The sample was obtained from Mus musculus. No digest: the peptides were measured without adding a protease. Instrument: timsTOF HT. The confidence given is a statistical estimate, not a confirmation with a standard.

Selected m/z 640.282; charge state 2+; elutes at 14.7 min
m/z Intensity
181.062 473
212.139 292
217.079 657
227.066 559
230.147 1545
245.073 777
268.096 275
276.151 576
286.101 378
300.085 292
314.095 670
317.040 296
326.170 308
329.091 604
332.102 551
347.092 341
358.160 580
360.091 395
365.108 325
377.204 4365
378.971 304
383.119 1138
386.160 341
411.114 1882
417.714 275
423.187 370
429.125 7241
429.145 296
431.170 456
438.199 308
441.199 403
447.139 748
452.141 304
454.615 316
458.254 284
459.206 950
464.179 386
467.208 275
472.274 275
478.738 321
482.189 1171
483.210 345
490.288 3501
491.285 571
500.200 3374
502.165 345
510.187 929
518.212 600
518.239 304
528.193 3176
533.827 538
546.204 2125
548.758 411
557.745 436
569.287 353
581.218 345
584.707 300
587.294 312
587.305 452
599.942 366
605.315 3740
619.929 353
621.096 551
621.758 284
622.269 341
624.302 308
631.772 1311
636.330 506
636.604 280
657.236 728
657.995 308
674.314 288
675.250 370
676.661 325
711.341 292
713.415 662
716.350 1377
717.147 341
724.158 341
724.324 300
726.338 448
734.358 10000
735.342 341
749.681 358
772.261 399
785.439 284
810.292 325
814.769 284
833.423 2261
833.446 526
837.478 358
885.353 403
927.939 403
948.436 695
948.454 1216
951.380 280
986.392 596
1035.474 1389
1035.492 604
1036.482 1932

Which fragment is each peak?
276.151 is y2 +KE, 377.204 is y3 +T, 490.288 is y4 +L, 605.315 is y5 +D, 734.358 is y6 +E, 833.423 is y7 +V, 948.454 is y8 +D, 1035.492 is y9 +S, 518.239 is y9^2, 245.073 is b2 +ED, 332.102 is b3 +S, 447.139 is b4 +D, 546.204 is b5 +V, 675.250 is b6 +E, 472.274 is y4-H2O, 587.305 is y5-H2O, 716.350 is y6-H2O, 227.066 is b2-H2O, 314.095 is b3-H2O, 429.125 is b4-H2O, 528.193 is b5-H2O, 657.236 is b6-H2O, 772.261 is b7-H2O, 885.353 is b8-H2O, 986.392 is b9-H2O, 557.745 is b10-H2O^2, 217.079 is a2, 518.212 is a5, 631.772 is precursor-NH3^2, 358.160 is int EDL, 459.206 is int EDLT

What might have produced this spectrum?
EDSDVEDLTKE (prob. 0.99)

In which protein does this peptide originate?
Legumain (Lgmn, O89017), residues 241 to 251.